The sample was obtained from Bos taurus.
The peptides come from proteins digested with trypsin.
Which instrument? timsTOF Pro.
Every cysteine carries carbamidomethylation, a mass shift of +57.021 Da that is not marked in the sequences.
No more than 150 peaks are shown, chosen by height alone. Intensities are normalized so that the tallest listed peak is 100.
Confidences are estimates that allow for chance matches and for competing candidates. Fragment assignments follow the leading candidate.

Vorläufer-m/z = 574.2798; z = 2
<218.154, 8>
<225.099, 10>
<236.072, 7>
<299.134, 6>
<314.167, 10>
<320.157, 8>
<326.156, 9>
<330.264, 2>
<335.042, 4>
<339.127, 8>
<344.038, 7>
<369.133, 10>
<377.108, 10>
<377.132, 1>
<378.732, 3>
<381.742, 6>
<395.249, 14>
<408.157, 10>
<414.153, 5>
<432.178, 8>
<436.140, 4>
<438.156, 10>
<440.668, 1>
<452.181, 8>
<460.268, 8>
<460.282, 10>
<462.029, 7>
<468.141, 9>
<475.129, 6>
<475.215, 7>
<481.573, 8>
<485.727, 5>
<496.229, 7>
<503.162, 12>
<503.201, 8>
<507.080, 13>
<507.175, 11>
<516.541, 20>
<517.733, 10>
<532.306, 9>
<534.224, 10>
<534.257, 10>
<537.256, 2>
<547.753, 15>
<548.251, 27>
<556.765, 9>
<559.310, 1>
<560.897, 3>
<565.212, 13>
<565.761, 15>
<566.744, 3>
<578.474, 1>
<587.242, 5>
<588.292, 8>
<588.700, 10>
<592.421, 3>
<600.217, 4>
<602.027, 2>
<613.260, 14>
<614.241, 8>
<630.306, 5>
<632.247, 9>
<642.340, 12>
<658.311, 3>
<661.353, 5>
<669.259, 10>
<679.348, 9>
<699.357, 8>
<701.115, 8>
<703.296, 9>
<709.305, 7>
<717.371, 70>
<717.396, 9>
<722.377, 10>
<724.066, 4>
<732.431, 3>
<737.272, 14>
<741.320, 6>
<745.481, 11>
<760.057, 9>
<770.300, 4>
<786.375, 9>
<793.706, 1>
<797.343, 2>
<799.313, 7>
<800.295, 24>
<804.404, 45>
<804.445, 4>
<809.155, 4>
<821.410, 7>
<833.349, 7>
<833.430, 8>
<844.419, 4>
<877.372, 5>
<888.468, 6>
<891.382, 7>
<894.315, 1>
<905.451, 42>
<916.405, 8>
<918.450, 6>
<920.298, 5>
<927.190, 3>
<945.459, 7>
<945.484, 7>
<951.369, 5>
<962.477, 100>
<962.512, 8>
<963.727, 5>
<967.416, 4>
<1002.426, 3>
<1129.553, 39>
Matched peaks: 218.154 = y2; 225.099 = b3-H2O; 414.153 = b5-NH3; 460.282 = y4; 537.256 = y11-NH3²⁺; 565.761 = parent-NH3²⁺; 600.217 = b7-NH3; 642.340 = y6-H2O; 699.357 = y7-H2O; 717.371 = y7; 799.313 = b9-H2O; 800.295 = b9-NH3; 804.404 = y8; 905.451 = y9; 945.459 = y10-NH3; 962.477 = y10
What it could be:
- GQGTSGEAEIAK (0.99)
Modified residues: none
Formula: C46H78N14O20
Monoisotopic mass: 1146.5517 Da
Precursor mass error: -5.8 ppm
Matched intensity: 34%
Cleavages seen: 6 of 11
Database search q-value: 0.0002
Source protein: Developmental pluripotency associated 4 (DPPA4, F1MUC3)
Taxon: Bos taurus
Precursor neutral mass: 1146.545 Da
Order not fixed by the main ion series: G1-Q2, G6-A8, E9-I10, A11-K12